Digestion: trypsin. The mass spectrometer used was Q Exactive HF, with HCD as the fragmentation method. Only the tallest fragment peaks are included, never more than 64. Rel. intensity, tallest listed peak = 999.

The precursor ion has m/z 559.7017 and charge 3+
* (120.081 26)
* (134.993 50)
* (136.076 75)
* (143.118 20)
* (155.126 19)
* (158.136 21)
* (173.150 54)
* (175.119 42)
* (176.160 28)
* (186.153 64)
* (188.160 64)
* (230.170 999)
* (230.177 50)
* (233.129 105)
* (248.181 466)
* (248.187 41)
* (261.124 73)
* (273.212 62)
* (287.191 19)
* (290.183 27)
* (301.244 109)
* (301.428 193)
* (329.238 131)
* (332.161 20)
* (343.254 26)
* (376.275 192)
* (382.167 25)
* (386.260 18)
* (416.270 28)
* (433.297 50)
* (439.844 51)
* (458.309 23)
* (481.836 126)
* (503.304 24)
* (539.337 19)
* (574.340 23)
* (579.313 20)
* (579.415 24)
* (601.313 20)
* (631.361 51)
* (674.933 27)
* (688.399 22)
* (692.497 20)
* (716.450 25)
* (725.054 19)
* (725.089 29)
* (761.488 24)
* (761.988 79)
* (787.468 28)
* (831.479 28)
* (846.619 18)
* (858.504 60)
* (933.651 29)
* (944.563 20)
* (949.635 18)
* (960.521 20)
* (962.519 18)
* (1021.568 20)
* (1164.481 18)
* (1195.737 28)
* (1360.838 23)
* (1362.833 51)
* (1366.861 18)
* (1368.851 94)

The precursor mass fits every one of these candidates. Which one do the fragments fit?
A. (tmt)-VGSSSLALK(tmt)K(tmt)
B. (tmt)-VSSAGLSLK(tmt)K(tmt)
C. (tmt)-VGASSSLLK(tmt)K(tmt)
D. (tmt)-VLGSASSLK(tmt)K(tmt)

Option B. Count of matched b and y ions: 7 for A, 11 for B, 8 for C and 7 for D.

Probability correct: 0.99
Labelled peaks:
376.275,y1
846.619,y3
933.651,y4
674.933,y9 2+
329.238,b1
416.270,b2
503.304,b3
574.340,b4
631.361,b5
831.479,b7
944.563,b8
301.244,a1
230.170,intact tag